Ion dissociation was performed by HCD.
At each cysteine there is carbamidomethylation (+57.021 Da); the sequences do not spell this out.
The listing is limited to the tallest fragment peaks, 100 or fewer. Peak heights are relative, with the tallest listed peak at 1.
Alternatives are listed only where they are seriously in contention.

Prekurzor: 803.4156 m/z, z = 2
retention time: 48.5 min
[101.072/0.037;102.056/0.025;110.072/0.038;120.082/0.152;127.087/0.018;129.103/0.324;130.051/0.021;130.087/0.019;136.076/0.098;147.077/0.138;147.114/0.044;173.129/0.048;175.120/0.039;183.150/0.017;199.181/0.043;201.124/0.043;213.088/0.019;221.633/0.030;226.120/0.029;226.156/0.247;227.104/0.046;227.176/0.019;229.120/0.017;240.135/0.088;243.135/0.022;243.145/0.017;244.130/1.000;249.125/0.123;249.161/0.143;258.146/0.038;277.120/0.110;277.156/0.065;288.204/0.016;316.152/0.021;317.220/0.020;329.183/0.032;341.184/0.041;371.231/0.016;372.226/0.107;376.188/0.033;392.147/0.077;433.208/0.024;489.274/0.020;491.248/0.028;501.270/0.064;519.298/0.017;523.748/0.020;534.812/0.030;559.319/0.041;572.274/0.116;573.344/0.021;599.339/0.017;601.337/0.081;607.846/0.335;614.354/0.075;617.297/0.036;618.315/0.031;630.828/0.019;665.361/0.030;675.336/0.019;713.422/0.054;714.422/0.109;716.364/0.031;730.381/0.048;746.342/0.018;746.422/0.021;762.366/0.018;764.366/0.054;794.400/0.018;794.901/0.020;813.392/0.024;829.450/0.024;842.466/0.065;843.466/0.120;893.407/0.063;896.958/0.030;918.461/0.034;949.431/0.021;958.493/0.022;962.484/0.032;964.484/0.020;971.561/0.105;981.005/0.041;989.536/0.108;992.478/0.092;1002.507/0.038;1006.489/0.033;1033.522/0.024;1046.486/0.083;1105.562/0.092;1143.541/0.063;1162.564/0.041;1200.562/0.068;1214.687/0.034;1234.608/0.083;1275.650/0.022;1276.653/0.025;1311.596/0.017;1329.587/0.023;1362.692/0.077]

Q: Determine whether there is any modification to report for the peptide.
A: No reportable modification.

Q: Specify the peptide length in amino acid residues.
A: The peptide has 13 residues.

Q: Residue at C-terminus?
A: Glutamine, Q.

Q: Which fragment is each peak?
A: 147.077 -> y1, 244.130 -> y2, 372.226 -> y3, 501.270 -> y4, 614.354 -> y5, 713.422 -> y6, 842.466 -> y7, 989.536 -> y8, 559.319 -> y9++, 1214.687 -> y10, 607.846 -> y10++, 665.361 -> y11++, 277.120 -> b2, 392.147 -> b3, 617.297 -> b5, 764.366 -> b6, 893.407 -> b7, 992.478 -> b8, 1105.562 -> b9, 1234.608 -> b10, 1362.692 -> b11, 730.381 -> b12++, 130.051 -> y1-NH3, 226.120 -> y2-H2O, 227.104 -> y2-NH3, 599.339 -> y10-NH3++, 249.125 -> a2, 964.484 -> a8, 794.901 -> precursor-NH3++, 201.124 -> internal-EV-CO, 213.088 -> internal-DP, 226.156 -> internal-PK, 229.120 -> internal-EV, 240.135 -> internal-EK-H2O, 243.135 -> internal-IE, 258.146 -> internal-EK, 341.184 -> internal-DPK, 371.231 -> internal-IEK, 376.188 -> internal-FEV, 489.274 -> internal-FEVI, 601.337 -> internal-PKFEV, 714.422 -> internal-PKFEVI, 101.072 -> imm(Q), 102.056 -> imm(E), 120.082 -> imm(F)

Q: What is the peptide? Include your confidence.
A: FEDPKFEVIEKPQ [confident]

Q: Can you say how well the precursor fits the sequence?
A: Calculation gives m/z 803.4116, hence an error of +5.0 ppm.

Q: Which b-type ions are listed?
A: b2, b3, b5, b6, b7, b8, b9, b10, b11 and b12.

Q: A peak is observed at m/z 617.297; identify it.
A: Identity of m/z 617.297: b5 - the first 5 residues (FEDPK), charge 1+.